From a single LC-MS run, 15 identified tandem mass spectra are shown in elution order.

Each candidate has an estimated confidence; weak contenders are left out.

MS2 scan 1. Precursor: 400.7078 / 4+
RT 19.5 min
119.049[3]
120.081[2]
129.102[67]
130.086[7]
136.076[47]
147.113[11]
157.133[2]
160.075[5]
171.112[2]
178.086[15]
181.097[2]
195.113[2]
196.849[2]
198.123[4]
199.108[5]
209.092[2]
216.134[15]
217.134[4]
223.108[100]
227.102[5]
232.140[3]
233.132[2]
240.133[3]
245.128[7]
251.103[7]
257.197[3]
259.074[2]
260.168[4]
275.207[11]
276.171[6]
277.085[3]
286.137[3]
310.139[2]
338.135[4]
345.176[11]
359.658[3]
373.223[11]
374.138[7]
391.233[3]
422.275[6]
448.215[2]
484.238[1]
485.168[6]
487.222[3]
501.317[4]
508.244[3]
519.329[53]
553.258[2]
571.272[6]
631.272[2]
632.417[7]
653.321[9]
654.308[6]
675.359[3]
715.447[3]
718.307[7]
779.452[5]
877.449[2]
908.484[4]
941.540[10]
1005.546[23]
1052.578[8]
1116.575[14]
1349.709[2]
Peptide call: SYSKEPEM[+15.9949]LPFKK
Estimated confidence: 99%
Other candidates: none
Modifications: oxidation on M8
Molecular formula: C73H114N16O22S
Share of listed intensity explained: 84%
Backbone bonds with an ion: 10 of 12
Protein: 1-acyl-sn-glycerol-3-phosphate acyltransferase (SMACR_02256, A0A8S8ZJG2)
What each peak is: 223.108 -> a2, 129.102 -> y1-H2O, 519.329 -> y4, 136.076 -> Y immonium, 1005.546 -> y8, 216.134 -> int(SK), 1116.575 -> y9-H2O, 373.223 -> int(PFK), 147.113 -> y1, 345.176 -> int(SKE), 275.207 -> y2, 941.540 -> y8-CH4SO, 632.417 -> y5, 374.138 -> int(PEM[+15.9949]), 130.086 -> y1-NH3, 251.103 -> b2, 245.128 -> int(PF), 422.275 -> y3, 276.171 -> int(FK), 654.308 -> b11-H2O²⁺, 199.108 -> int(EP-CO), 227.102 -> int(EP), 779.452 -> y6, 338.135 -> b3, 260.168 -> y4²⁺, 217.134 -> int(PF-CO), 908.484 -> y7, 198.123 -> int(SK-H2O), 501.317 -> y4-H2O, 508.244 -> int(YSKE), 277.085 -> int(EM[+15.9949]), 675.359 -> y11²⁺, 715.447 -> y6-CH4SO, 257.197 -> y2-H2O, 487.222 -> int(PEM[+15.9949]L), 310.139 -> a3, 1349.709 -> y11, 209.092 -> int(EP-H2O), 120.081 -> F immonium, 259.074 -> int(EM[+15.9949]-H2O), 448.215 -> b4-H2O, 484.238 -> int(KEPE)

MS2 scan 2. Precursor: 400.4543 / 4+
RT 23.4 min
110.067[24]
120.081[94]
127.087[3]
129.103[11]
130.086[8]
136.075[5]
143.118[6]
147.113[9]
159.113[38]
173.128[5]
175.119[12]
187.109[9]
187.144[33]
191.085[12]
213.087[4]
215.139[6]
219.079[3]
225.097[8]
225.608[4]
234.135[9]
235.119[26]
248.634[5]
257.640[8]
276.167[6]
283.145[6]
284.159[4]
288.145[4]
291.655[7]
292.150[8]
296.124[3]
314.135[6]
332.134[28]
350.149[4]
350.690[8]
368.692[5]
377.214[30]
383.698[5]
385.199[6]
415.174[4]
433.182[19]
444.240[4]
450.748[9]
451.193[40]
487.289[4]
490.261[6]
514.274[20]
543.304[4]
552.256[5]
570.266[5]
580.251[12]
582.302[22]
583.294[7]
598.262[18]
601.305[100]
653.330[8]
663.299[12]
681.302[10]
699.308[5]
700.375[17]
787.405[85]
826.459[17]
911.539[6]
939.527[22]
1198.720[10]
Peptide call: HPDTFTLSVSHTTR
Estimated confidence: 99%
Other candidates: none
Modifications: none
Molecular formula: C69H107N21O23
Share of listed intensity explained: 73%
Backbone bonds with an ion: 12 of 13
Protein: guanylate kinase (SMACR_01050, A0A8S8ZW15)
What each peak is: 601.305 -> y5, 120.081 -> F immonium, 787.405 -> y7, 451.193 -> b4, 159.113 -> int(SV-CO), 187.144 -> int(TL-CO), 377.214 -> y3, 332.134 -> b3-H2O, 235.119 -> b2, 514.274 -> y4, 433.182 -> b4-H2O, 598.262 -> b5, 700.375 -> y6, 175.119 -> y1, 580.251 -> b5-H2O, 681.302 -> b6-H2O, 187.109 -> int(SV), 450.748 -> y8²⁺, 257.640 -> y4²⁺, 350.690 -> y6²⁺, 292.150 -> y5-H2O²⁺, 225.097 -> int(SH), 583.294 -> y5-H2O, 276.167 -> y2, 314.135 -> int(PDT), 385.199 -> y7-H2O²⁺, 215.139 -> int(TL), 699.308 -> b6, 570.266 -> a5, 248.634 -> y4-H2O²⁺, 213.087 -> int(PD), 350.149 -> b3, 296.124 -> int(PDT-H2O)

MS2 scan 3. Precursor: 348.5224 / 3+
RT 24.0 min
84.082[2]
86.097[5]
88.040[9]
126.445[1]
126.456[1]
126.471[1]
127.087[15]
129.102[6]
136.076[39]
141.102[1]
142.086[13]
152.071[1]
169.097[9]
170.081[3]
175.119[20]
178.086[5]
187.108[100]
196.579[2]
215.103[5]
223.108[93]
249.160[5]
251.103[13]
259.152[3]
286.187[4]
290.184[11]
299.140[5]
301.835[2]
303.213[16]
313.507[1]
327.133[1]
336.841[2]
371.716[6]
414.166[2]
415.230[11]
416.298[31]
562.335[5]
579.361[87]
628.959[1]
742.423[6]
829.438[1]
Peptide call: DVSYYIKR
Estimated confidence: 99%
Other candidates: none
Modifications: none
Molecular formula: C48H74N12O14
Share of listed intensity explained: 86%
Backbone bonds with an ion: 6 of 7
Protein: DNA ligase (SMACR_00082, A0A8S8ZKB7)
What each peak is: 187.108 -> a2, 223.108 -> int(SY-CO), 579.361 -> y4, 136.076 -> Y immonium, 416.298 -> y3, 175.119 -> y1, 303.213 -> y2, 251.103 -> int(SY), 415.230 -> y6²⁺, 290.184 -> y4²⁺, 88.040 -> a1, 371.716 -> y5²⁺, 742.423 -> y5, 215.103 -> b2, 299.140 -> int(YY-CO), 86.097 -> L/I immonium, 562.335 -> y4-NH3, 286.187 -> y2-NH3, 414.166 -> int(SYY), 84.082 -> K-NH3 immonium, 327.133 -> int(YY)

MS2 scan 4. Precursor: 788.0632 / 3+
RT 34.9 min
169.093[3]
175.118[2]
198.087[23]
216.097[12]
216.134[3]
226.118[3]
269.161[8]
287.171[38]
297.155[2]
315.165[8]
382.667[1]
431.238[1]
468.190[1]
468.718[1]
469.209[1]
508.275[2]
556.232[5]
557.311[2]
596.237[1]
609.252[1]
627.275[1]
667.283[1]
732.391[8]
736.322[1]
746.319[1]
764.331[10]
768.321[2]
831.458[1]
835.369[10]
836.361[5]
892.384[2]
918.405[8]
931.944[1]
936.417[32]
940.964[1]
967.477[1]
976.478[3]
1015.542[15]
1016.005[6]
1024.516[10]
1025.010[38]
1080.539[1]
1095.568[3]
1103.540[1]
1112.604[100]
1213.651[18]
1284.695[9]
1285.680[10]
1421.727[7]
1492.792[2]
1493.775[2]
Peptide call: ASGVPAGAGSDAHATPPSVSTLQQR
Estimated confidence: 99%
Other candidates: none
Modifications: none
Molecular formula: C98H160N32O36
Share of listed intensity explained: 63%
Backbone bonds with an ion: 12 of 24
Protein: Histone deacetylase domain-containing protein (SMACR_07369, A0A8S8ZS87)
What each peak is: 1112.604 -> y10, 287.171 -> a4, 198.087 -> b3-H2O, 1213.651 -> y11, 1015.542 -> y9, 216.097 -> b3, 1024.516 -> y21²⁺, 1284.695 -> y12, 315.165 -> b4, 732.391 -> y6, 1421.727 -> y13, 1016.005 -> y21-NH3²⁺, 1095.568 -> y10-NH3, 226.118 -> int(PAG), 297.155 -> b4-H2O, 1492.792 -> y14, 175.118 -> y1, 508.275 -> y9²⁺, 967.477 -> y20-NH3²⁺, 831.458 -> y7, 431.238 -> y3, 931.944 -> y19-NH3²⁺

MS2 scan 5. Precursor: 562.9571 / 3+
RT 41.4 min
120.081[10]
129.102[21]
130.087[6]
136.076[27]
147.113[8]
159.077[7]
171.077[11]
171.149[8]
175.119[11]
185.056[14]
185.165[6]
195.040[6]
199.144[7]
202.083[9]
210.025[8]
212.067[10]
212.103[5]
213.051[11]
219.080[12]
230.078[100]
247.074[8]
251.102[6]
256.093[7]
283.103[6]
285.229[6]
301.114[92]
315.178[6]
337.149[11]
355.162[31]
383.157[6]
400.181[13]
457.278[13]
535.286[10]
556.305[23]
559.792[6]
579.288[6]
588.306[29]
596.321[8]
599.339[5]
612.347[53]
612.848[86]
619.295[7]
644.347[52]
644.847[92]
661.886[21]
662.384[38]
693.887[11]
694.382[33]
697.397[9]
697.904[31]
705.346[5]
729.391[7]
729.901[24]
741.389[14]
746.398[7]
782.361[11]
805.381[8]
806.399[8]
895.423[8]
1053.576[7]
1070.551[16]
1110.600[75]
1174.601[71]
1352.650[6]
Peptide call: DNAVLGGVRPESLM[+15.9949]GR
Estimated confidence: 90%
Other candidates: none
Modifications: oxidation on M14
Molecular formula: C69H119N23O24S
Share of listed intensity explained: 46%
Backbone bonds with an ion: 7 of 15
Protein: Uncharacterized protein (SMACR_06020, A0A8S8ZFK3)
What each peak is: 230.078 -> b2, 301.114 -> b3, 1110.600 -> y11-CH4SO, 1174.601 -> y11, 612.347 -> y12-CH4SO²⁺, 644.347 -> y12²⁺, 661.886 -> y13-CH4SO²⁺, 741.389 -> y7-CH4SO, 400.181 -> b4, 175.119 -> y1, 213.051 -> b2-NH3, 693.887 -> y13²⁺, 212.067 -> b2-H2O, 697.397 -> y14-CH4SO²⁺, 202.083 -> a2, 805.381 -> y7, 1053.576 -> y10-CH4SO, 729.391 -> y14²⁺, 579.288 -> y5, 283.103 -> b3-H2O, 383.157 -> b4-NH3, 315.178 -> y3-CH4SO

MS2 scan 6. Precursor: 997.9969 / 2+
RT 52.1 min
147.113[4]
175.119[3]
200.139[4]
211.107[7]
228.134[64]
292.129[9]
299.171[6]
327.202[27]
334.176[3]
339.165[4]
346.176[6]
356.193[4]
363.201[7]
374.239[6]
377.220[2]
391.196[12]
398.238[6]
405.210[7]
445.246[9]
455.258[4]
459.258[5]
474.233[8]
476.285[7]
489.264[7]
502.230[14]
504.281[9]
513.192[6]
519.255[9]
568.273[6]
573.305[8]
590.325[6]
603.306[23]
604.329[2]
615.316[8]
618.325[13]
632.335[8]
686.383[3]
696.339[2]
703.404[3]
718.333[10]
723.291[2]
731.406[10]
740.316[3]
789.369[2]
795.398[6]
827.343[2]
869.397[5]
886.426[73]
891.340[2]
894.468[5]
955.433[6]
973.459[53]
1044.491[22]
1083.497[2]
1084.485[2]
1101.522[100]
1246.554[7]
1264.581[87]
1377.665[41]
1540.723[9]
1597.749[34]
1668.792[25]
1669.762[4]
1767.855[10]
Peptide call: VQVAGYLYGASPADNDQVK
Estimated confidence: 99%
Other candidates: none
Modifications: none
Molecular formula: C88H135N23O30
Share of listed intensity explained: 84%
Backbone bonds with an ion: 16 of 18
Protein: MPN domain-containing protein (SMACR_02111, A0A8S8ZKF6)
What each peak is: 1101.522 -> y11, 1264.581 -> y12, 886.426 -> y8, 228.134 -> b2, 973.459 -> y9, 1377.665 -> y13, 1597.749 -> y15, 327.202 -> b3, 1668.792 -> y16, 603.306 -> y5, 1044.491 -> y10, 618.325 -> b6, 391.196 -> int(VAGY), 718.333 -> y6, 731.406 -> b7, 1767.855 -> y17, 1540.723 -> y14, 292.129 -> int(AGY), 405.210 -> int(AGYL), 211.107 -> b2-NH3, 1246.554 -> y12-H2O, 489.264 -> y4, 299.171 -> int(QVA), 374.239 -> y3, 398.238 -> b4, 955.433 -> y9-H2O, 590.325 -> a6, 513.192 -> int(PADND), 869.397 -> y8-NH3, 894.468 -> b8, 200.139 -> a2, 147.113 -> y1, 455.258 -> b5, 356.193 -> int(QVAG), 334.176 -> int(GYL), 1084.485 -> y11-NH3, 789.369 -> y7, 1083.497 -> y11-H2O

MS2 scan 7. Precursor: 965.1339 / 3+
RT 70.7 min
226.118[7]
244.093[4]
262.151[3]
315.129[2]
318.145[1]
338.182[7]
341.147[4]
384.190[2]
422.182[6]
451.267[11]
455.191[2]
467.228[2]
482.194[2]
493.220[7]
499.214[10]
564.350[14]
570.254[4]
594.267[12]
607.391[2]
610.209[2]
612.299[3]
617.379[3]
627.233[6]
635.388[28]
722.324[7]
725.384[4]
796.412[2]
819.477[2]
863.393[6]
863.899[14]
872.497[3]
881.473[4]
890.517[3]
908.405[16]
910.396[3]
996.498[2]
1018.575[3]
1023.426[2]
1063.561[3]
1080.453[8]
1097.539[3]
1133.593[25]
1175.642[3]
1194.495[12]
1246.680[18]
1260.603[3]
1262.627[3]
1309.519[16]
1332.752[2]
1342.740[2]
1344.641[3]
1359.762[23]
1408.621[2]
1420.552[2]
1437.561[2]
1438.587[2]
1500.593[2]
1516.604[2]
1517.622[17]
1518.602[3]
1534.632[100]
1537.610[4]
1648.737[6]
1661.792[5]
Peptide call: SIHLLAPSAQDLLPQDNGDWQTAC[+57.0215]SR
Estimated confidence: 99%
Other candidates: none
Modifications: carbamidomethylation on C24
Molecular formula: C123H193N37O42S
Share of listed intensity explained: 77%
Backbone bonds with an ion: 20 of 25
Protein: Nudix hydrolase domain-containing protein (SMACR_07688, A0A8S9A2U0)
What each peak is: 1534.632 -> y13, 635.388 -> b6, 1133.593 -> b11, 1359.762 -> b13, 1246.680 -> b12, 908.405 -> y7, 1309.519 -> y11, 564.350 -> b5, 594.267 -> y5, 1194.495 -> y10, 451.267 -> b4, 499.214 -> int(PSAQD), 1080.453 -> y9, 722.324 -> y6, 226.118 -> int(PQ), 338.182 -> b3, 493.220 -> y4, 422.182 -> y3, 627.233 -> int(PQDNGD), 341.147 -> int(PQD), 244.093 -> int(QD), 890.517 -> b9, 617.379 -> b6-H2O, 872.497 -> b9-H2O, 1018.575 -> b10, 262.151 -> y2, 612.299 -> int(PSAQDL), 819.477 -> b8, 384.190 -> int(PSAQ), 607.391 -> a6, 315.129 -> int(AQD), 1420.552 -> y12-NH3, 1023.426 -> y8, 455.191 -> int(PQDN), 1342.740 -> b13-NH3
Looks chimeric with: GFPGYM[+15.9949]YTDLSTIYER (2+), giving 467.228 -> y3, 881.473 -> y7, 996.498 -> y8, 1260.603 -> y10

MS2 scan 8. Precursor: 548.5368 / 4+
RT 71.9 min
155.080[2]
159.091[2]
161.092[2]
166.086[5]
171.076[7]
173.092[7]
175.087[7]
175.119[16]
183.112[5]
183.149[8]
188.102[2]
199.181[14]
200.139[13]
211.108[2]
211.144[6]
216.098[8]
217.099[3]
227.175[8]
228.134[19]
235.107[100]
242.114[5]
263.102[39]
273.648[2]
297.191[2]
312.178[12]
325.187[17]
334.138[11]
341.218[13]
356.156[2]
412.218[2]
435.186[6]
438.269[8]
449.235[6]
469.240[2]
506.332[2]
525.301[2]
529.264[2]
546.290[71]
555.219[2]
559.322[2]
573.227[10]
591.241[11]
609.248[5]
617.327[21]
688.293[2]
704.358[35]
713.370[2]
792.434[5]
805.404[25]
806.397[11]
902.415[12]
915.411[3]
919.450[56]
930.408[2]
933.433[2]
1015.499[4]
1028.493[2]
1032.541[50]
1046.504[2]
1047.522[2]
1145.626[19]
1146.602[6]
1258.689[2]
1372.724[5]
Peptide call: DFATSSPLNLLLNTSAPHHR
Estimated confidence: 99%
Other candidates: none
Modifications: none
Molecular formula: C96H151N29O30
Share of listed intensity explained: 88%
Backbone bonds with an ion: 16 of 19
Protein: Uncharacterized protein (SMACR_09936, A0A8S8Z9M6)
What each peak is: 235.107 -> a2, 546.290 -> y4, 919.450 -> y8, 1032.541 -> y9, 263.102 -> b2, 704.358 -> y6, 805.404 -> y7, 617.327 -> y5, 228.134 -> int(LN), 1145.626 -> y10, 325.187 -> int(PLN), 175.119 -> y1, 199.181 -> int(LL-CO), 341.218 -> int(LNL), 200.139 -> int(LN-CO), 312.178 -> y2, 902.415 -> y8-NH3, 334.138 -> b3, 591.241 -> b6-H2O, 216.098 -> int(NT), 438.269 -> int(PLNL), 227.175 -> int(LL), 183.149 -> int(PL-CO), 173.092 -> int(AT), 435.186 -> b4, 211.144 -> int(PL), 449.235 -> y3, 609.248 -> b6, 1372.724 -> y12, 1015.499 -> y9-NH3, 915.411 -> b9-H2O, 1258.689 -> y11, 412.218 -> int(SPLN), 188.102 -> int(NT-CO), 688.293 -> b7-H2O, 1046.504 -> b10, 1028.493 -> b10-H2O, 529.264 -> y4-NH3, 273.648 -> y4²⁺, 933.433 -> b9, 155.080 -> int(AT-H2O)

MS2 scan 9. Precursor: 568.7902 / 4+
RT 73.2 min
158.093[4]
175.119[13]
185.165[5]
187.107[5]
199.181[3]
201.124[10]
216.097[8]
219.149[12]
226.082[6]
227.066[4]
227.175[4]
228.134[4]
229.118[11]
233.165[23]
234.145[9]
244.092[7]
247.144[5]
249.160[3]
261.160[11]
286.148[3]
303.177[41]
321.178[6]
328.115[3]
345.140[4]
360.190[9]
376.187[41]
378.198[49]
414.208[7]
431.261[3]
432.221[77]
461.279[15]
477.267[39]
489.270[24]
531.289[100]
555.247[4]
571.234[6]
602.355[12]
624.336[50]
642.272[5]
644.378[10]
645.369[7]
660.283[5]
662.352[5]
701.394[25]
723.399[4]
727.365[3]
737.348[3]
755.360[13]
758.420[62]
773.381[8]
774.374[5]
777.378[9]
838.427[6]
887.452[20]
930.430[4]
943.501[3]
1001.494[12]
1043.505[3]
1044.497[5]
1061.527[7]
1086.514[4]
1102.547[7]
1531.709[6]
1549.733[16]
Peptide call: ETDKDAIKQYLEDVFVGSSK
Estimated confidence: 90%
Other candidates: none
Modifications: none
Molecular formula: C100H158N24O36
Share of listed intensity explained: 25%
Backbone bonds with an ion: 8 of 19
Protein: Reverse transcriptase domain-containing protein (SMACR_06591, A0A8S8ZYK5)
What each peak is: 624.336 -> y6, 378.198 -> y4, 477.267 -> y5, 1549.733 -> b13, 755.360 -> b7-H2O, 234.145 -> y2, 360.190 -> y4-H2O, 838.427 -> y8, 321.178 -> y3, 1531.709 -> b13-H2O, 571.234 -> b5-H2O, 660.283 -> b6, 642.272 -> b6-H2O, 723.399 -> y7, 328.115 -> b3-H2O
Looks chimeric with: IFDIITNEGGLVEGAR (3+), giving 175.119 -> y1, 261.160 -> b2, 303.177 -> y3, 376.187 -> b3, 432.221 -> y4, 489.270 -> b4, 531.289 -> y5, 602.355 -> b5, 701.394 -> y7, 758.420 -> y8, 887.452 -> y9, 1001.494 -> y10, 1102.547 -> y11

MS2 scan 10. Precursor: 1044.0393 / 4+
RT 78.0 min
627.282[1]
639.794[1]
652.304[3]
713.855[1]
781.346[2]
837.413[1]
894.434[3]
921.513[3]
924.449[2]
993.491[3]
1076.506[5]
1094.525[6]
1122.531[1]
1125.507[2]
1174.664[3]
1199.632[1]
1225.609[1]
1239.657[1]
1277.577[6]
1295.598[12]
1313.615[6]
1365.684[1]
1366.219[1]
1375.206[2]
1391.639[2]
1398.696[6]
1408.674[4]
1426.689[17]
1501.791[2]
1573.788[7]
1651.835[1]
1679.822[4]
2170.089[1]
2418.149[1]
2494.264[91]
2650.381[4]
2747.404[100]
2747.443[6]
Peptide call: SNPDGRPLSNSSTIPGVPGGILTRPEPPSGLEVLESENFR
Estimated confidence: 90%
Other candidates: none
Modifications: none
Molecular formula: C180H290N52O62
Share of listed intensity explained: 57%
Backbone bonds with an ion: 15 of 39
Protein: Trafficking protein particle complex subunit (SMACR_00468, A0A8S9A5D6)
What each peak is: 2494.264 -> y23, 1426.689 -> b14, 1295.598 -> b13-H2O, 1573.788 -> y14, 1313.615 -> b13, 2747.443 -> y26, 1398.696 -> a14, 2650.381 -> y25, 1679.822 -> b17, 1408.674 -> b14-H2O, 894.434 -> y7, 652.304 -> y5, 993.491 -> y8, 781.346 -> y6, 1125.507 -> b11, 924.449 -> b9, 1365.684 -> y26-NH3²⁺, 1651.835 -> a17, 2170.089 -> y19, 627.282 -> b6, 837.413 -> b8, 1122.531 -> y9, 713.855 -> b14²⁺

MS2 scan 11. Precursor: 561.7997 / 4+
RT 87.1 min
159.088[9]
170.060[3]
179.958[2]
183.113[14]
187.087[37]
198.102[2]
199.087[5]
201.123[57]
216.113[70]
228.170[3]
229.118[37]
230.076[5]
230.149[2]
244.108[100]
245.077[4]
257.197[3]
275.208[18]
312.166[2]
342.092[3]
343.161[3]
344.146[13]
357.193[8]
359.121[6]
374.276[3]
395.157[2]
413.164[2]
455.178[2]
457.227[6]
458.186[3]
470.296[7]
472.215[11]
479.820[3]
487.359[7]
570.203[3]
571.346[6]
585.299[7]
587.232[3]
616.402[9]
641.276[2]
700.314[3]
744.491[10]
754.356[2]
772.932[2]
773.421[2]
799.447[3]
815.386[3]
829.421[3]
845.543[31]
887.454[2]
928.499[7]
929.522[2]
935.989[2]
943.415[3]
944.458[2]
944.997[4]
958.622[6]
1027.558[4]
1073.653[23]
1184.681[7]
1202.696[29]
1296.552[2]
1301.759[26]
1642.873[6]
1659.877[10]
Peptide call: GWLDLDNEVEDITKELVKK
Estimated confidence: 99%
Other candidates: none
Modifications: none
Molecular formula: C100H162N24O34
Share of listed intensity explained: 80%
Backbone bonds with an ion: 15 of 18
Protein: Alkaline phosphatase (SMACR_01952, A0A8S8ZLL2)
What each peak is: 244.108 -> b2, 216.113 -> a2, 201.123 -> int(LD-CO), 229.118 -> int(LD), 845.543 -> y7, 1202.696 -> y10, 1301.759 -> y11, 1073.653 -> y9, 275.208 -> y2, 344.146 -> int(DLD), 472.215 -> b4, 744.491 -> y6, 1659.877 -> y14, 616.402 -> y5, 357.193 -> b3, 1184.681 -> y10-H2O, 585.299 -> b5, 487.359 -> y4, 470.296 -> int(KELV), 1642.873 -> y14-NH3, 457.227 -> int(LDLD), 359.121 -> int(DNE), 958.622 -> y8, 230.076 -> int(DN), 245.077 -> int(ED), 228.170 -> int(VK), 374.276 -> y3, 479.820 -> y8²⁺, 257.197 -> y2-H2O, 343.161 -> int(LDN), 458.186 -> int(DLDN), 943.415 -> b8, 772.932 -> y13²⁺, 230.149 -> int(TK), 935.989 -> y16-NH3²⁺

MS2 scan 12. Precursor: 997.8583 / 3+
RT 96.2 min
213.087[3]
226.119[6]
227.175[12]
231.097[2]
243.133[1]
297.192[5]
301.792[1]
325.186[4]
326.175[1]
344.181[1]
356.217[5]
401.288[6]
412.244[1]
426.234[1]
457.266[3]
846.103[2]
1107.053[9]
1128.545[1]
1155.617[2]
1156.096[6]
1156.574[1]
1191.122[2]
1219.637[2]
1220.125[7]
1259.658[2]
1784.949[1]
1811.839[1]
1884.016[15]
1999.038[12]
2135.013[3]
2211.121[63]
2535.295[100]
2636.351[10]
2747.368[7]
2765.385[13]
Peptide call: LIETPGAVPDDVWLQVLSPC[+57.0215]REDLIR
Estimated confidence: 90%
Other candidates: none
Modifications: carbamidomethylation on C20
Molecular formula: C133H215N35O41S
Share of listed intensity explained: 86%
Backbone bonds with an ion: 10 of 25
Protein: 2-isopropylmalate synthase (SMACR_05453, A0A8S8ZLV2)
What each peak is: 2535.295 -> y22, 2211.121 -> y18, 1884.016 -> y15, 2765.385 -> y24, 1999.038 -> y16, 227.175 -> b2, 2636.351 -> y23, 2747.368 -> y24-H2O, 226.119 -> int(PGA), 401.288 -> y3, 356.217 -> b3, 325.186 -> int(PGAV), 213.087 -> int(PD), 457.266 -> b4, 1219.637 -> y21²⁺, 1191.122 -> y20²⁺, 231.097 -> int(ET), 344.181 -> int(IET), 243.133 -> int(IE), 1128.545 -> y9-NH3, 1784.949 -> y14

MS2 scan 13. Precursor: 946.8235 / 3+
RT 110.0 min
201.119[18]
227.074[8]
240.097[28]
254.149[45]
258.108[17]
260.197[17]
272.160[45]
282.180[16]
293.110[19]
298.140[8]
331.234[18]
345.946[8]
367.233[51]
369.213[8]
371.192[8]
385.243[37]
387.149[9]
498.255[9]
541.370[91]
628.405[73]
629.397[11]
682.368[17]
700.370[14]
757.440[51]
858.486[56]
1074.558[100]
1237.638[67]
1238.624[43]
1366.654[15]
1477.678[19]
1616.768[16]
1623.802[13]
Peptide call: AISILDSLSTTLEQEYESTESPLALK
Estimated confidence: 90%
Other candidates: none
Modifications: none
Molecular formula: C124H204N28O47
Share of listed intensity explained: 86%
Backbone bonds with an ion: 12 of 25
Protein: Uncharacterized protein (SMACR_08610, A0A8S8ZIB3)
What each peak is: 1074.558 -> y10, 541.370 -> y5, 628.405 -> y6, 1237.638 -> y11, 858.486 -> y8, 367.233 -> b4-H2O, 757.440 -> y7, 254.149 -> b3-H2O, 272.160 -> b3, 385.243 -> b4, 240.097 -> int(EQ-H2O), 1477.678 -> y13-NH3, 293.110 -> int(EY), 331.234 -> y3, 260.197 -> y2, 258.108 -> int(EQ), 682.368 -> b7-H2O, 282.180 -> int(PLA), 1366.654 -> y12, 1623.802 -> y14, 387.149 -> int(EQE), 369.213 -> int(SPLA), 371.192 -> int(LEQ)

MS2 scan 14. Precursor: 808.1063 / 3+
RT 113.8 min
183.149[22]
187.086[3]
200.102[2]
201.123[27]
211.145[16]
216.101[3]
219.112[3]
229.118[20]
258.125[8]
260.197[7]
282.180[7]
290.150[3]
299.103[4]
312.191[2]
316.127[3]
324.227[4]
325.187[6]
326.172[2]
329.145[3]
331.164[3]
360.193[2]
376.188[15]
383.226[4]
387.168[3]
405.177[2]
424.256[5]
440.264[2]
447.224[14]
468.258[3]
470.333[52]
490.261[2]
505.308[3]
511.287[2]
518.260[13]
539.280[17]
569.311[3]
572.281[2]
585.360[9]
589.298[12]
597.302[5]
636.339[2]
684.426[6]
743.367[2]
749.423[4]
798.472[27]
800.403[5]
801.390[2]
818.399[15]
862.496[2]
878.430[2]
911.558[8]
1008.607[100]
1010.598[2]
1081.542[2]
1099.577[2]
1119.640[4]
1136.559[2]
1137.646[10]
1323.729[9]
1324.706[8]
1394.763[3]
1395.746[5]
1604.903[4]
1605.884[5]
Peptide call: DIFAAAQTPIAWEPINVDPILK
Estimated confidence: 99%
Other candidates: none
Modifications: none
Molecular formula: C114H176N26O32
Share of listed intensity explained: 87%
Backbone bonds with an ion: 16 of 21
Protein: Isocitrate dehydrogenase [NAD] subunit 2, mitochondrial (SMACR_00855, A0A8S9A8N9)
What each peak is: 1008.607 -> y9, 470.333 -> y4, 798.472 -> y7, 201.123 -> a2, 183.149 -> int(PI-CO), 229.118 -> b2, 539.280 -> int(PINVD), 211.145 -> int(PI), 818.399 -> b8, 376.188 -> b3, 447.224 -> b4, 518.260 -> b5, 589.298 -> b6, 1137.646 -> y10, 585.360 -> y5, 1323.729 -> y11, 258.125 -> int(AW), 911.558 -> y8, 260.197 -> y2, 282.180 -> int(PIA), 684.426 -> y6, 325.187 -> int(PIN), 597.302 -> int(PIAWE), 424.256 -> int(PINV), 1119.640 -> y10-H2O, 324.227 -> int(PIL), 1604.903 -> y14, 383.226 -> int(TPIA), 387.168 -> int(AWE), 290.150 -> int(FAA), 1394.763 -> y12, 316.127 -> int(WE), 468.258 -> int(PIAW), 219.112 -> int(FA), 329.145 -> int(NVD), 1099.577 -> b11, 636.339 -> int(PINVDP), 200.102 -> int(AQ), 326.172 -> int(DPI), 312.191 -> int(TPI)

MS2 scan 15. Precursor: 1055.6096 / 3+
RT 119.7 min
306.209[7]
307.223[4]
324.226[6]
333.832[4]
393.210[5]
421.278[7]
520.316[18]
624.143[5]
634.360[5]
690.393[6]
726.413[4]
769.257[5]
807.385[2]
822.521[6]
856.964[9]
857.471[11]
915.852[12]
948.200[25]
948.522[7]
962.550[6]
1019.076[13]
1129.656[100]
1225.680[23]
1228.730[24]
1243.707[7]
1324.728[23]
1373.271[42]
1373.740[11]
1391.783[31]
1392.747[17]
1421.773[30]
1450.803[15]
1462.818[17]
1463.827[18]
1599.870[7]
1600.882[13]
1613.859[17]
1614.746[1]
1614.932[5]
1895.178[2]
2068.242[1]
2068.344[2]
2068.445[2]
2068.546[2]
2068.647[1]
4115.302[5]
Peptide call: IPLPPPTPPSALLSALHAYVPLITANPYLK
Estimated confidence: 90%
Other candidates: none
Modifications: none
Molecular formula: C153H242N34O38
Share of listed intensity explained: 44%
Backbone bonds with an ion: 9 of 29
Protein: DUF7053 domain-containing protein (SMACR_08564, A0A8S8ZQK7)
What each peak is: 1129.656 -> y10, 1391.783 -> y12, 1228.730 -> y11, 1463.827 -> y13 isotope, 520.316 -> y4, 1462.818 -> y13, 1600.882 -> y14 isotope, 421.278 -> b4, 1599.870 -> y14, 306.209 -> b3-H2O, 324.226 -> b3, 634.360 -> y5, 393.210 -> int(PPPT)

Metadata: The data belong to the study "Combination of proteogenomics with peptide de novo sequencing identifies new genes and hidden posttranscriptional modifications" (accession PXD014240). The sample analysed here came from Sordaria macrospora. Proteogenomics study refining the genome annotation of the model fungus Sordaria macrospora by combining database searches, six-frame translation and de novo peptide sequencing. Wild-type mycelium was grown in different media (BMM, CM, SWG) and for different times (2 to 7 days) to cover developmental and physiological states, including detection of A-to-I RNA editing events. Sample details: strain: R19027 (wild type); genotype: wild type; genome: PRJNA391581; material: mycelium; time: 7 days; medium: BMM liquid medium; method: trypsin digestion, pH 8. Digestion protease: trypsin.